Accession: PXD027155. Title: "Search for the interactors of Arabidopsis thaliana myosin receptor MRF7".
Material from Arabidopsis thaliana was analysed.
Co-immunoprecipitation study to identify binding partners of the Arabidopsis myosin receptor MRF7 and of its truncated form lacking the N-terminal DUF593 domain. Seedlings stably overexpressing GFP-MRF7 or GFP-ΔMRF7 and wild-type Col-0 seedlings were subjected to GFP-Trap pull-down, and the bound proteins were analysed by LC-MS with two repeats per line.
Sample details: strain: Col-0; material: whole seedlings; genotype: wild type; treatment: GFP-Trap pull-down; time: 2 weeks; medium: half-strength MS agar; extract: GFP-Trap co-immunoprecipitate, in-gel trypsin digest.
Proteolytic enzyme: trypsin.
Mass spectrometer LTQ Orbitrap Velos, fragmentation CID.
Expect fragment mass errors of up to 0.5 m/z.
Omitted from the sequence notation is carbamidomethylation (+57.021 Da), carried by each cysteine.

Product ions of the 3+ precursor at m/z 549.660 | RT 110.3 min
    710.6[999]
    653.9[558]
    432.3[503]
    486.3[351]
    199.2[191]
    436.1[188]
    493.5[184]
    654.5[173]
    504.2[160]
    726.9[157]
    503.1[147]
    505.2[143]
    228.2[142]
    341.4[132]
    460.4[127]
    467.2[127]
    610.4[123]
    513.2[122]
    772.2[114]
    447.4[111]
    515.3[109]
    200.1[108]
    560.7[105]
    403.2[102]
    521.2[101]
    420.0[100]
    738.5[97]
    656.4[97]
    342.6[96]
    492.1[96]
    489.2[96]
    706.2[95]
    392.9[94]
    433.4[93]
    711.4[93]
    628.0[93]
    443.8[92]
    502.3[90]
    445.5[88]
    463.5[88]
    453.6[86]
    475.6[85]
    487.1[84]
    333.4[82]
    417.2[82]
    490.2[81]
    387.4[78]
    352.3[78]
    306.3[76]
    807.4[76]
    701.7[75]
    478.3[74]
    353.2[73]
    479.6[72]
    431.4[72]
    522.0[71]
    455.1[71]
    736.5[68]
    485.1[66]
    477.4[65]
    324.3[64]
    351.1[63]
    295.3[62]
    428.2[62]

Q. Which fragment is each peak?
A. y4 = 432.3 | y8 2+ = 443.8 | y11 2+ +VAY = 610.4 | y12 2+ +S = 653.9 | y13 2+ +L = 710.6 | b2 +NL = 228.2 | b3 +L = 341.4 | b4 +S = 428.2 | b8 2+ = 445.5 | b9 2+ +N = 502.3 | b3-NH3 = 324.3 | y4 13C = 433.4

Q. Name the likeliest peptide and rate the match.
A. NLLSVAYKNVIGSLR - 99%